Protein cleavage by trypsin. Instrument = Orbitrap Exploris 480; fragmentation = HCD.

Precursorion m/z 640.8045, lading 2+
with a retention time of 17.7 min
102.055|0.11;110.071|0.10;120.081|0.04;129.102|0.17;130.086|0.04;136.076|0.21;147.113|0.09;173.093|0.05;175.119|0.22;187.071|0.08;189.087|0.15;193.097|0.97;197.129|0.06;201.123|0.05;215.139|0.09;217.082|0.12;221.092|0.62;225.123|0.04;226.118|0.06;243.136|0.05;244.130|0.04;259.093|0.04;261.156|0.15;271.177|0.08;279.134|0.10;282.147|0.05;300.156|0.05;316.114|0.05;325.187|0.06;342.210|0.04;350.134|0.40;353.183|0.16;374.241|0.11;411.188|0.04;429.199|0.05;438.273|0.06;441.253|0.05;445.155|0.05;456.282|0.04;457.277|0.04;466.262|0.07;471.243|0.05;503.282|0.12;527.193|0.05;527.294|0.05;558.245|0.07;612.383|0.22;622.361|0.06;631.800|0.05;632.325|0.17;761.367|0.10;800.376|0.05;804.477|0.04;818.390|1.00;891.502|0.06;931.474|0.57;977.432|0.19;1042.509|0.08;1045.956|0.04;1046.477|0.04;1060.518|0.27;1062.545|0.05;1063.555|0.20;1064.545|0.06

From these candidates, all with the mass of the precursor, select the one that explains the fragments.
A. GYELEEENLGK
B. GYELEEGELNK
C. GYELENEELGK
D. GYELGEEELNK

D
Ion matches (b and y): 6 for A, 9 for B, 6 for C and 11 for D.

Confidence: 0.99
Interpreted peaks:
- y1, 147.11
- y2, 261.16
- y3, 374.24
- y4, 503.28
- y5, 632.33
- y6, 761.37
- y7, 818.39
- y8, 931.47
- y9, 1060.52
- b2, 221.09
- b3, 350.13
- y1-18, 129.10
- y1-17, 130.09
- y2-17, 244.13
- y7-18, 800.38
- y9-18, 1042.51
- a2, 193.10
- precursor-18^2, 631.80
- GE internal, 187.07
- EL-28 internal, 215.14
- EL-18 internal, 225.12
- EL internal, 243.14
- EE internal, 259.09
- ELG-18 internal, 282.15
- ELG internal, 300.16
- GEE internal, 316.11
- ELGE internal, 429.20
- GEEE internal, 445.16
- imm E, 102.06
- imm Y, 136.08